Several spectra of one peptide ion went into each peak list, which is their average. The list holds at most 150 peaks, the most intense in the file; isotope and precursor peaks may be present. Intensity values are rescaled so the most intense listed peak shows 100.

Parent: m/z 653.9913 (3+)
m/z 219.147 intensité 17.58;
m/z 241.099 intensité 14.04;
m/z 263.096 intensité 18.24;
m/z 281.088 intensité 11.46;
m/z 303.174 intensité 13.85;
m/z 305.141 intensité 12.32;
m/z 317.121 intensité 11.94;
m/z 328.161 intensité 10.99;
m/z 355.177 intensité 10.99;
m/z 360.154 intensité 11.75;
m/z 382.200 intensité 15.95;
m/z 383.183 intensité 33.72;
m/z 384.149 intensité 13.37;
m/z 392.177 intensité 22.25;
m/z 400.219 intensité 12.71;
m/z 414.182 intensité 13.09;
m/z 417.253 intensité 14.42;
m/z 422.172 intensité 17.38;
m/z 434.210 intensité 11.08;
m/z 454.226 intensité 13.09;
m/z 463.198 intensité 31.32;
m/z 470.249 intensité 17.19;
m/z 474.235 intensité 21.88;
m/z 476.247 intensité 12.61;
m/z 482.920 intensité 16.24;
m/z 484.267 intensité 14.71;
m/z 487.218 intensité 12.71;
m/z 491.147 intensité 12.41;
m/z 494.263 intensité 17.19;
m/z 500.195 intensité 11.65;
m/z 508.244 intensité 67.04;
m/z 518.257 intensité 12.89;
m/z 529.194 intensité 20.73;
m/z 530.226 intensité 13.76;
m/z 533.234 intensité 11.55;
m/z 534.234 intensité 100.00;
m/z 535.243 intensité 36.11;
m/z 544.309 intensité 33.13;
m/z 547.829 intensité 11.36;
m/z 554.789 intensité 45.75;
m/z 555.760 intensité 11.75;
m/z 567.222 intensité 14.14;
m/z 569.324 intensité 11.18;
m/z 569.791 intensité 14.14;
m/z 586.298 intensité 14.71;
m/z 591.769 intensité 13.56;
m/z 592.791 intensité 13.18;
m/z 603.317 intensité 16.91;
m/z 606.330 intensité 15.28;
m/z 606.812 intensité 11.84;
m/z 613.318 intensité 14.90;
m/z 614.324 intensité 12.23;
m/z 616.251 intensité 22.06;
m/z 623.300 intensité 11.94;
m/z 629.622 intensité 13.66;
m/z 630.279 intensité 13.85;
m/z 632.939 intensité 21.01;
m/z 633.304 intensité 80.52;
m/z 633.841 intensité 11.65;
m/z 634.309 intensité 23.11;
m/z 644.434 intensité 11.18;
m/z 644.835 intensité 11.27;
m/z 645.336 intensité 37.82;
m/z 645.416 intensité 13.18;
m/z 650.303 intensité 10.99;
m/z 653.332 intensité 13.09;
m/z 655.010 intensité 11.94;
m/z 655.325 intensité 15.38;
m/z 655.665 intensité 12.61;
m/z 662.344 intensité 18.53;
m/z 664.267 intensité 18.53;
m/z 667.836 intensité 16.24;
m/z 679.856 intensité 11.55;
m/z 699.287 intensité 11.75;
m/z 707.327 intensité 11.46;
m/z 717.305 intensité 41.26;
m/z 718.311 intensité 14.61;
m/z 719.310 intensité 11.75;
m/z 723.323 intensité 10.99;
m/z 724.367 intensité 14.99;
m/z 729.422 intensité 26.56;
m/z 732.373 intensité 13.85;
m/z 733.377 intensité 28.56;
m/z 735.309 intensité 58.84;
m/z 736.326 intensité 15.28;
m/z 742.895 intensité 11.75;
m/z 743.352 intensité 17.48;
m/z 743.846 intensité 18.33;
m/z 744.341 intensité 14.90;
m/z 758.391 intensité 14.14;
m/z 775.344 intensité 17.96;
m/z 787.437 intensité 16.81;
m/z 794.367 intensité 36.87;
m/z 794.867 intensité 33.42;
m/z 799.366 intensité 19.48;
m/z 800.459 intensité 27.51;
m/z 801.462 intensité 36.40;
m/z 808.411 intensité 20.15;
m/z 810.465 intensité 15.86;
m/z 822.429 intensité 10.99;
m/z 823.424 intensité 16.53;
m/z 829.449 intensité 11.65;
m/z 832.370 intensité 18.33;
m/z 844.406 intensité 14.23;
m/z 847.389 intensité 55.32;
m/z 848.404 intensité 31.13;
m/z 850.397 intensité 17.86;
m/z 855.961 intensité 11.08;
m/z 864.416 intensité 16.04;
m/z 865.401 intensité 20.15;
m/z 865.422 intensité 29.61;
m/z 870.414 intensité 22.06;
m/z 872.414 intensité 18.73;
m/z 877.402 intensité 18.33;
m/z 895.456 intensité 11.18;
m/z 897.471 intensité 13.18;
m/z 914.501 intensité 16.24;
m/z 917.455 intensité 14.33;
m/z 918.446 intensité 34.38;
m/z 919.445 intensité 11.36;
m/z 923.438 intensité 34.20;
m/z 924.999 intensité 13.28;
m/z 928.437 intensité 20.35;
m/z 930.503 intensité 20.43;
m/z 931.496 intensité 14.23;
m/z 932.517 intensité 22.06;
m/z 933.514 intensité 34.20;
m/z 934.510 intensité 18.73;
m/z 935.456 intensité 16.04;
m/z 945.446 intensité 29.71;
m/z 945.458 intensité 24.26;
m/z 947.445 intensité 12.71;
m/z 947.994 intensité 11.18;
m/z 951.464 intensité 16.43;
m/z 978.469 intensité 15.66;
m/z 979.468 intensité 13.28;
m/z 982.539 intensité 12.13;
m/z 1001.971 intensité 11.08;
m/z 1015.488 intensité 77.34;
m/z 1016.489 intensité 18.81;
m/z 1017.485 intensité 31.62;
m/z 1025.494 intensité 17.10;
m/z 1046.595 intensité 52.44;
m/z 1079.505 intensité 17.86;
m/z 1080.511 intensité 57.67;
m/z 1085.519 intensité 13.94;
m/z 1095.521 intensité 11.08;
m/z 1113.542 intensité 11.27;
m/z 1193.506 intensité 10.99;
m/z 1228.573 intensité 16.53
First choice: AVTFGDGSPLPADVVAAC(cam)GR, 99%
Modified residues: carbamidomethylation on C18 | Formula: C84H134N24O28S | Theoretical neutral mass: 1958.9520 Da | Matched intensity: 31% | Cleavages seen: 11 of 19
Fragment annotation: 392.177 y3, 463.198 y4, 534.234 y5, 633.304 y6, 732.373 y7, 847.389 y8, 918.446 y9, 1015.488 y10, 508.244 y10(2+), 613.318 y12(2+), 476.247 b5, 735.309 b8, 832.370 b9, 945.458 b10, 1113.542 b12, 1228.573 b13, 630.279 b7-H2O, 717.305 b8-H2O, 1095.521 b12-H2O, 707.327 a8, 917.455 a10, 383.183 internal-PADV, 494.263 internal-PLPAD, 535.243 y5+i, 634.309 y6+i, 718.311 b8-H2O+i, 719.310 b8-H2O+2i, 848.404 y8+i, 919.445 y9+i, 1016.489 y10+i

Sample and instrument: The sample derives from Zea mays. Which fragmentation method? CID.